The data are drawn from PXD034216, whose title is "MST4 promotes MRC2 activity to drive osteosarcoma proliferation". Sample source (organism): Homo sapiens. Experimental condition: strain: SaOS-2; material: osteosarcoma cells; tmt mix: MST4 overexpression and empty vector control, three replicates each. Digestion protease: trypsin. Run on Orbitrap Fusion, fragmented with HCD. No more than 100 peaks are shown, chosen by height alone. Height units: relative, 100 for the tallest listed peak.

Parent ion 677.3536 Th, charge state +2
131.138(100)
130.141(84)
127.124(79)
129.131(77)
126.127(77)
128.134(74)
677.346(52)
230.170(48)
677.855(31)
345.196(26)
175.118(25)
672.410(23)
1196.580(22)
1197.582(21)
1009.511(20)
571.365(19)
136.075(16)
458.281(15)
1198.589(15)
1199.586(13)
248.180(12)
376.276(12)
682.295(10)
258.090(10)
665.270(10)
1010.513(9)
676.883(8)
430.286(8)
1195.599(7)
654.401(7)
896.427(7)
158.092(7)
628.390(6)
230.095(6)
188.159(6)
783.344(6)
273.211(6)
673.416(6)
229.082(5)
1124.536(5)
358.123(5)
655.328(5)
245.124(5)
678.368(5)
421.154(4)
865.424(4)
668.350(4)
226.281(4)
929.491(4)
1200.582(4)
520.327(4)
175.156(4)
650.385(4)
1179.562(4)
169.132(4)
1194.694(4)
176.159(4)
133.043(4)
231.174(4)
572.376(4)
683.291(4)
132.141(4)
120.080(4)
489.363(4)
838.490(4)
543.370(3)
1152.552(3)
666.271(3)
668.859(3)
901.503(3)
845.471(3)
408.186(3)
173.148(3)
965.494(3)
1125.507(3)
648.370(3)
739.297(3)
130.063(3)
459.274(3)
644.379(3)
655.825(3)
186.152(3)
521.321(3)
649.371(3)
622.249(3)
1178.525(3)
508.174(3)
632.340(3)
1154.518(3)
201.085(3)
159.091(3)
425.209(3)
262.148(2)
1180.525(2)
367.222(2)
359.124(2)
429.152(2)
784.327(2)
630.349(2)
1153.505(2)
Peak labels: 175.12: y1; 262.15: y2; 425.21: y3; 682.30: y5; 783.34: y6; 896.43: y7; 1009.51: y8; 345.20: b1; 458.28: b2; 571.37: b3; 672.41: b4; 929.49: b6; 158.09: y1-17; 245.12: y2-17; 408.19: y3-17; 665.27: y5-17; 654.40: b4-18; 430.29: a2; 543.37: a3; 901.50: a6; 668.35: prec-18^2; 230.10: internal-PC(+57.02)-28; 258.09: internal-PC(+57.02); 421.15: internal-PC(+57.02)Y; 133.04: imm. C(cam); 136.08: imm. Y; 230.17: whole tag; 126.13: reporter ion; 127.12: reporter ion; 128.13: reporter ion; 129.13: reporter ion; 130.14: reporter ion; 131.14: reporter ion; 132.14: reporter ion iso1; 231.17: whole tag iso1; 666.27: y5-17 iso1; 673.42: b4 iso1; 1010.51: y8 iso1
What it could be:
#1 (+229.16)-DLLTPC(+57.02)YSR - 0.99
Mods: a TMT 6/10/11-plex tag on the N-terminus and carbamidomethylation on C6
Error: -2.6 ppm
Backbone bonds with an ion: 7 of 8
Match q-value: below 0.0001
Protein match: Beta-hexosaminidase subunit beta (HEXB, P07686)
Protein positions: 304-312
Species: Homo sapiens
Residues whose order the peaks leave open: P5-C6